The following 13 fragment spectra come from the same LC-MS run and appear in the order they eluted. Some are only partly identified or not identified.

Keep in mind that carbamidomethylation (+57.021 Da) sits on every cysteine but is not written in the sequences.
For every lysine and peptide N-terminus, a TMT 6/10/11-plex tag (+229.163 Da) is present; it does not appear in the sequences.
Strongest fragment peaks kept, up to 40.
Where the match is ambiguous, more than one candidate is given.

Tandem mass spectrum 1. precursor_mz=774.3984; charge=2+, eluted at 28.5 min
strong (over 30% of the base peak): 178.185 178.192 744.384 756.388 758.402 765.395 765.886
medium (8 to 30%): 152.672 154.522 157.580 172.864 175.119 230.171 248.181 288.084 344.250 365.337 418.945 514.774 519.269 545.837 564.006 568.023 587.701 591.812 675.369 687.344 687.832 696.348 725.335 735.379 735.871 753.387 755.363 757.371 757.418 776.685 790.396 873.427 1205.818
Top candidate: RGAEDDRGPW[+3.9949]R
Probability: 40%
Lower-ranked matches: none in contention
Fragment ions:
175.119: y1
519.269: y4
675.369: y5
790.396: y6
758.402: b5
873.427: b6
687.344: b10++
765.395: precursor-H2O++
765.886: precursor-NH3++
230.171: whole tag

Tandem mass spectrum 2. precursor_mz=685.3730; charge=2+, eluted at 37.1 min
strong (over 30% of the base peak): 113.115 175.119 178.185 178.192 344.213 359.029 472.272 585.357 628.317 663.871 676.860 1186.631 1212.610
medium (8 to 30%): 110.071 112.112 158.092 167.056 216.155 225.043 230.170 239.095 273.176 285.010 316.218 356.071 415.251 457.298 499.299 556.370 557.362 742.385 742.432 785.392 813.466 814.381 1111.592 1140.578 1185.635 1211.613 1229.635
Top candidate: NLVAN[+0.9840]AHSSAR
Probability: 98%
Lower-ranked matches: none in contention
Molecular formula: C54[13C]4H97N18[15N]O19
Theoretical neutral mass: 1368.7313 Da
Precursor error: +0.1 ppm
Explained intensity: 27%
Fragment ions:
175.119: y1
628.317: y6
814.381: y8
344.213: b1
457.298: b2
556.370: b3
742.432: b5
813.466: b6
158.092: y1-NH3
316.218: a1
676.860: precursor-NH3++
110.071: imm(H)
230.170: whole tag

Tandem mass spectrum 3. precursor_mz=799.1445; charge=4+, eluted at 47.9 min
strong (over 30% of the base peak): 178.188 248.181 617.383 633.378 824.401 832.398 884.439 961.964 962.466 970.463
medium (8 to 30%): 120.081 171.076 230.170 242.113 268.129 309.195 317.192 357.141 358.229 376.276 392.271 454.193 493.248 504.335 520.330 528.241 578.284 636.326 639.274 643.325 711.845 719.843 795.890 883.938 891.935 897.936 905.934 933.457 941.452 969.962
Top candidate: GAP[+15.9949]GDRGEP[+15.9949]GPP[+15.9949]GPAGFAGP[+15.9949]P[+15.9949]GADGQP[+15.9949]GAK
Probability: 35%
Lower-ranked matches: none in contention
Fragment ions:
376.276: y1
504.335: y3
617.383: y4
309.195: y4++
636.326: y11++
358.229: b2
643.325: b5
493.248: b8++
578.284: b10++
711.845: b13++
795.890: b15++
824.401: b16++
897.936: b17++
933.457: b18++
961.964: b19++
962.466: y19-H2O++
171.076: internal P[+15.9949]G
242.113: internal QP[+15.9949]
268.129: internal P[+15.9949]GP
357.141: internal AP[+15.9949]GD
120.081: imm(F)
230.170: whole tag

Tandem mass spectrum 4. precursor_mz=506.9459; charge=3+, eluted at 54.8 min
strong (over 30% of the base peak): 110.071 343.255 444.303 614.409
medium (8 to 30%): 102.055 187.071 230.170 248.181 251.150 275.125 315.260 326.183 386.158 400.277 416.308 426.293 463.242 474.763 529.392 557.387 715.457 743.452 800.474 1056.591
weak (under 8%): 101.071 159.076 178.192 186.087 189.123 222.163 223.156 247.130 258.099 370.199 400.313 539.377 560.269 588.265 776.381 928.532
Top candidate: LTIGEGQQHHLG
Probability: 99%
Lower-ranked matches: none in contention
Molecular formula: C63[13C]4H108N19[15N]O20
Theoretical neutral mass: 1517.8153 Da
Precursor error: +0.4 ppm
Explained intensity: 85%
Fragment ions:
189.123: y2
326.183: y3
463.242: y4
776.381: y7
343.255: b1
444.303: b2
557.387: b3
614.409: b4
743.452: b5
800.474: b6
928.532: b7
1056.591: b8
426.293: b2-H2O
539.377: b3-H2O
315.260: a1
416.308: a2
529.392: a3
715.457: a5
159.076: internal GE-CO
186.087: internal GQ
187.071: internal GE
223.156: internal HL-CO
247.130: internal HH-CO
251.150: internal HL
275.125: internal HH
101.071: imm(Q)
102.055: imm(E)
110.071: imm(H)
230.170: whole tag

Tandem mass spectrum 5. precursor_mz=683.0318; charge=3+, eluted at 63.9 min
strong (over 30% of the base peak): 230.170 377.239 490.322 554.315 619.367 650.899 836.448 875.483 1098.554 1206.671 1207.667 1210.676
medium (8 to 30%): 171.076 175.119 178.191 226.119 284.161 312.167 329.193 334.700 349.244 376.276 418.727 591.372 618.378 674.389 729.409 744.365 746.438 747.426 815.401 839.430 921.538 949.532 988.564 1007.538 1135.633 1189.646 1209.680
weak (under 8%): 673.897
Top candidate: GPP[+15.9949]GPQGLP[+15.9949]GLAGTAGEPGR
Probability: 35%
Lower-ranked matches: none in contention
Fragment ions:
175.119: y1
329.193: y3
744.365: y8
815.401: y9
1098.554: y12
554.315: b4
836.448: b7
949.532: b8
312.167: y3-NH3
921.538: a8
284.161: internal GLP[+15.9949]
230.170: whole tag

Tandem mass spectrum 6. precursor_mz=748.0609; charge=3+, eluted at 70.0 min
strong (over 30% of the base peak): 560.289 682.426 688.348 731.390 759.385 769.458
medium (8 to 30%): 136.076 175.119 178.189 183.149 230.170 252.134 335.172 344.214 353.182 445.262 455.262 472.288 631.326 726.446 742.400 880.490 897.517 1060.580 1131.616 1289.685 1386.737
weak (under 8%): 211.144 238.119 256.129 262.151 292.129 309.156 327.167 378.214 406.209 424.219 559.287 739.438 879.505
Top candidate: NTN[+0.9840]AGAPPGTAYQSPLPLSR
Probability: 99%
Lower-ranked matches: none in contention
Molecular formula: C95[13C]4H157N26[15N]O32
Theoretical neutral mass: 2241.1593 Da
Precursor error: +0.7 ppm
Explained intensity: 87%
Fragment ions:
175.119: y1
262.151: y2
472.288: y4
682.426: y6
769.458: y7
897.517: y8
1060.580: y9
1131.616: y10
1289.685: y12
1386.737: y13
742.400: y14++
344.214: b1
445.262: b2
560.289: b3
631.326: b4
688.348: b5
759.385: b6
455.262: y4-NH3
879.505: y8-H2O
880.490: y8-NH3
731.390: a6
183.149: internal PL-CO
211.144: internal PL
238.119: internal PGT-H2O
252.134: internal PPG
256.129: internal PGT
292.129: internal YQ
327.167: internal PGTA
353.182: internal PPGT
424.219: internal PPGTA
136.076: imm(Y)
230.170: whole tag

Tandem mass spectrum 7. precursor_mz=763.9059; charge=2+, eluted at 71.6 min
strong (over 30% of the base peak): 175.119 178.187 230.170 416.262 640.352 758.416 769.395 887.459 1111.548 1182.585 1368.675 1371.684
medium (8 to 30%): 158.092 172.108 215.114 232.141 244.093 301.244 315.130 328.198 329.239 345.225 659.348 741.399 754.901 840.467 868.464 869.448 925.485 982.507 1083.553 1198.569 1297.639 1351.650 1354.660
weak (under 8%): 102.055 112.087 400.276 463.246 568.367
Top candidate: VN[-17.0265]VDEVGGEALGR
Probability: 70%
Lower-ranked matches: none in contention
Fragment ions:
175.119: y1
232.141: y2
345.225: y3
416.262: y4
659.348: y7
758.416: y8
887.459: y9
1198.569: y12
329.239: b1
640.352: b4
769.395: b5
868.464: b6
925.485: b7
982.507: b8
1111.548: b9
1182.585: b10
158.092: y1-NH3
215.114: y2-NH3
328.198: y3-NH3
869.448: y9-H2O
1083.553: y11-H2O
301.244: a1
741.399: a5
840.467: a6
754.901: precursor-H2O++
244.093: internal GGE
315.130: internal GGEA
102.055: imm(E)
112.087: imm(R-NH3)
230.170: whole tag

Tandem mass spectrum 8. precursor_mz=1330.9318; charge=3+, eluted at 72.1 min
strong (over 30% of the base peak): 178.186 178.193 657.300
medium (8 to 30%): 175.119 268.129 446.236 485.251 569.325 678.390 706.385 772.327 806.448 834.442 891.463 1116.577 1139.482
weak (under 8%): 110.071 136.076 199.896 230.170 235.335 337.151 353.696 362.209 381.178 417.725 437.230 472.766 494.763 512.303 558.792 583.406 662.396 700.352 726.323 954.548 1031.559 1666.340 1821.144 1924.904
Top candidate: GPQGHQGPAGP[+15.9949]P[+15.9949]GP[+15.9949]P[+15.9949]GPP[+15.9949]GPP[+15.9949]GVSGGGYDFGYDGDFYR
Probability: 15%
Lower-ranked matches: GPQGHQGPAGP[+15.9949]P[+15.9949]GPP[+15.9949]GP[+15.9949]P[+15.9949]GPP[+15.9949]GVSGGGYDFGYDGDFYR (15%)
Localization is not certain.
Fragment ions, taking the likeliest candidate:
175.119: y1
485.251: y3
657.300: y5
772.327: y6
1139.482: y9
512.303: b3
569.325: b4
706.385: b5
353.696: b5++
834.442: b6
417.725: b6++
891.463: b7
446.236: b7++
494.763: b8++
1116.577: b10
558.792: b10++
700.352: b13++
437.230: b7-H2O++
678.390: a5
806.448: a6
268.129: internal P[+15.9949]GP
381.178: internal P[+15.9949]P[+15.9949]GP
110.071: imm(H)
136.076: imm(Y)
230.170: whole tag

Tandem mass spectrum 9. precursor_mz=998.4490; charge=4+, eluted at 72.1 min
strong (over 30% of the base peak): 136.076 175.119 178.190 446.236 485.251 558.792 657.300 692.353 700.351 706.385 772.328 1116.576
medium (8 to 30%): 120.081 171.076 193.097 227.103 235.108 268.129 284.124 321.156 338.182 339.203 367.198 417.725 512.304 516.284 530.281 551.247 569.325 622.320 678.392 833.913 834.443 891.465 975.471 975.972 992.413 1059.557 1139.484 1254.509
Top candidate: GPQGHQGPAGPP[+15.9949]GP[+15.9949]P[+15.9949]GP[+15.9949]P[+15.9949]GPP[+15.9949]GVSGGGYDFGYDGDFYR
Probability: 30%
Lower-ranked matches: none in contention
Fragment ions:
175.119: y1
338.182: y2
485.251: y3
657.300: y5
772.328: y6
992.413: y8
1139.484: y9
1254.509: y10
512.304: b3
569.325: b4
706.385: b5
834.443: b6
417.725: b6++
891.465: b7
446.236: b7++
1059.557: b9
530.281: b9++
1116.576: b10
558.792: b10++
692.353: b13++
833.913: b16++
975.471: b19++
321.156: y2-NH3
678.392: a5
171.076: internal P[+15.9949]G
227.103: internal P[+15.9949]P[+15.9949]
268.129: internal GPP[+15.9949]
284.124: internal P[+15.9949]GP[+15.9949]
367.198: internal PP[+15.9949]GV
551.247: internal PP[+15.9949]GP[+15.9949]P[+15.9949]G
120.081: imm(F)
136.076: imm(Y)
975.972: b19++ iso1

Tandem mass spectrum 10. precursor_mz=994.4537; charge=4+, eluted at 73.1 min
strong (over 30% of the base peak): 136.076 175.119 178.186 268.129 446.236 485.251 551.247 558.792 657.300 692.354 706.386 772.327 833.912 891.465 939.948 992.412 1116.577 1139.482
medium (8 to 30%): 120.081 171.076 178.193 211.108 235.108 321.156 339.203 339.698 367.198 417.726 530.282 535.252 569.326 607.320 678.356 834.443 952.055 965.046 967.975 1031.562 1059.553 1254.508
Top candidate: GPQGHQGPAGPP[+15.9949]GP[+15.9949]P[+15.9949]GPP[+15.9949]GP[+15.9949]PGVSGGGYDFGYDGDFYR
Probability: 10%
Lower-ranked matches: GPQGHQGPAGPP[+15.9949]GP[+15.9949]P[+15.9949]GPPGP[+15.9949]P[+15.9949]GVSGGGYDFGYDGDFYR (10%); GPQGHQGPAGPP[+15.9949]GP[+15.9949]P[+15.9949]GP[+15.9949]P[+15.9949]GPPGVSGGGYDFGYDGDFYR (10%); GPQGHQGPAGPP[+15.9949]GP[+15.9949]P[+15.9949]GP[+15.9949]PGPP[+15.9949]GVSGGGYDFGYDGDFYR (10%)
Localization is not certain.
Fragment ions, taking the likeliest candidate:
175.119: y1
485.251: y3
657.300: y5
772.327: y6
992.412: y8
1139.482: y9
1254.508: y10
569.326: b4
706.386: b5
834.443: b6
417.726: b6++
891.465: b7
446.236: b7++
1059.553: b9
530.282: b9++
1116.577: b10
558.792: b10++
607.320: b11++
692.354: b13++
833.912: b16++
321.156: y2-NH3
1031.562: a9
171.076: internal P[+15.9949]G
211.108: internal PP[+15.9949]
268.129: internal GPP[+15.9949]
367.198: internal P[+15.9949]PGV
535.252: internal PP[+15.9949]GP[+15.9949]PG
551.247: internal PP[+15.9949]GP[+15.9949]P[+15.9949]G
120.081: imm(F)
136.076: imm(Y)

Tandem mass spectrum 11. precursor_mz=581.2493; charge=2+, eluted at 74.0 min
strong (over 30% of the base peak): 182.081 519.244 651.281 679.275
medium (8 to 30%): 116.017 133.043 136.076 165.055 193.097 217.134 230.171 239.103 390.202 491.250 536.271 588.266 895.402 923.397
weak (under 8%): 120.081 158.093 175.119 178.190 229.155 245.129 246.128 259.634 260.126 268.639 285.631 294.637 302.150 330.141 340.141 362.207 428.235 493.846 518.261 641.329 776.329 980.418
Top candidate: CECPFGY
Probability: 99%
Lower-ranked matches: none in contention
Molecular formula: C48[13C]4H73N10[15N]O15S2
Theoretical neutral mass: 1160.4834 Da
Precursor error: +0.6 ppm
Explained intensity: 72%
Fragment ions:
182.081: y1
239.103: y2
390.202: b1
519.244: b2
679.275: b3
776.329: b4
923.397: b5
980.418: b6
362.207: a1
491.250: a2
651.281: a3
895.402: a5
217.134: internal PF-CO
245.129: internal PF
302.150: internal PFG
120.081: imm(F)
133.043: imm(C(cam))
136.076: imm(Y)
230.171: whole tag

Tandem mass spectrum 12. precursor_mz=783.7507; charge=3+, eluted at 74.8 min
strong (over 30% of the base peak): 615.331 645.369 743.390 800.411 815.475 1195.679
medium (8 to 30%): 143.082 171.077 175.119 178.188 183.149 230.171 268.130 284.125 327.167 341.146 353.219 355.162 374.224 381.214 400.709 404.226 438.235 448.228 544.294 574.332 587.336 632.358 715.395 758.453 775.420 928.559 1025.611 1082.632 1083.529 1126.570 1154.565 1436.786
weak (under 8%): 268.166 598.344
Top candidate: GSP[+15.9949]GAQGP[+15.9949]P[+15.9949]GAP[+15.9949]GPLGIAGITGAR
Probability: 75%
Lower-ranked matches: none in contention
Fragment ions:
175.119: y1
404.226: y4
574.332: y6
645.369: y7
758.453: y8
815.475: y9
928.559: y10
1025.611: y11
1082.632: y12
1195.679: y13
598.344: y13++
1436.786: y16
775.420: y17++
374.224: b2
544.294: b4
615.331: b5
743.390: b6
800.411: b7
1083.529: b10
1154.565: b11
587.336: a5
715.395: a6
1126.570: a11
143.082: internal P[+15.9949]G-CO
171.077: internal P[+15.9949]G
268.130: internal P[+15.9949]GP
268.166: internal GPL
284.125: internal GP[+15.9949]P[+15.9949]
341.146: internal GP[+15.9949]P[+15.9949]G
355.162: internal P[+15.9949]P[+15.9949]GA
381.214: internal P[+15.9949]GPL
438.235: internal P[+15.9949]GPLG
230.171: whole tag

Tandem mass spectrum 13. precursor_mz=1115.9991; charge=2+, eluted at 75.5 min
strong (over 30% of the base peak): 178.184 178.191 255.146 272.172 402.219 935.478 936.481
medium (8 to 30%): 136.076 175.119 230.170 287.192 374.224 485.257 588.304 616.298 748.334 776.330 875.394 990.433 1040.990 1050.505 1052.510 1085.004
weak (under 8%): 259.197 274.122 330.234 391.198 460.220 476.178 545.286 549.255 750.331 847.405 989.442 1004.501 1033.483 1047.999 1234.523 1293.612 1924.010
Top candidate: GDM[+15.9949]MCVNQN[+0.9840]GGYLCIPR
Probability: 65%
Lower-ranked matches: none in contention
Fragment ions:
175.119: y1
272.172: y2
545.286: y4
935.478: y8
1050.505: y9
287.192: b1
402.219: b2
549.255: b3
255.146: y2-NH3
1033.483: y9-NH3
485.257: b3-CH4SO
616.298: b4-CH4SO
776.330: b5-CH4SO
875.394: b6-CH4SO
989.442: b7-CH4SO
259.197: a1
374.224: a2
391.198: internal GGYL
136.076: imm(Y)
230.170: whole tag
936.481: y8 iso1

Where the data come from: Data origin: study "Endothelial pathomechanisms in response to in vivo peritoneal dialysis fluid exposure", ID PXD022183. The biological material was derived from Homo sapiens. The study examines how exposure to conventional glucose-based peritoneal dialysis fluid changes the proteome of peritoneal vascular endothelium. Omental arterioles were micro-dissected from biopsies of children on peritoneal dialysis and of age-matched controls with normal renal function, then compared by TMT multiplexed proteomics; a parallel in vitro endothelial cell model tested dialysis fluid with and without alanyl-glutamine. Protein cleavage by trypsin. Recorded with HCD fragmentation (instrument: Q Exactive).